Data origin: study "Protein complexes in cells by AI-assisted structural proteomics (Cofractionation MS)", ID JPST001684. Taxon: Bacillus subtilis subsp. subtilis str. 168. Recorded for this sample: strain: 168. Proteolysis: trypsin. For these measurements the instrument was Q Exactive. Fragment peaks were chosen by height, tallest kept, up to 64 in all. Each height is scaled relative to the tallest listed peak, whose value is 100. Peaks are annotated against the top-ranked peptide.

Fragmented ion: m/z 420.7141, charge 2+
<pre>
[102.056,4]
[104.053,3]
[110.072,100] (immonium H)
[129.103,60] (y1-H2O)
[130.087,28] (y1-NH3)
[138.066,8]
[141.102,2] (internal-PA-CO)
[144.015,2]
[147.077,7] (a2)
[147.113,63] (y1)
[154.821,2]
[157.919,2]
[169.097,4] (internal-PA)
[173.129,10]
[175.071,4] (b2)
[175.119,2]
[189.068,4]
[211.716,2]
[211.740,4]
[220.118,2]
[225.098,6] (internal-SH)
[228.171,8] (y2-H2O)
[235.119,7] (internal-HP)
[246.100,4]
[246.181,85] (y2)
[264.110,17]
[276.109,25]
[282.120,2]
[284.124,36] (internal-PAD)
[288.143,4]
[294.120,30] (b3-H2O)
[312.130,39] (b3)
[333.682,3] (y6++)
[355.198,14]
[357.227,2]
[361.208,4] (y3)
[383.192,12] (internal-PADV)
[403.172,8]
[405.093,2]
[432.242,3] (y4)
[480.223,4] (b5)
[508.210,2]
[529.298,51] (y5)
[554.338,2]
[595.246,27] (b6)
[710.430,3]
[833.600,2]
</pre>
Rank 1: SSHPADVK - 0.99
Protein match: 6-phospho-beta-glucosidase GmuD (gmuD, O05508)
Protein positions: 234-241
Taxon: Bacillus subtilis
Order not fixed by the main ion series: none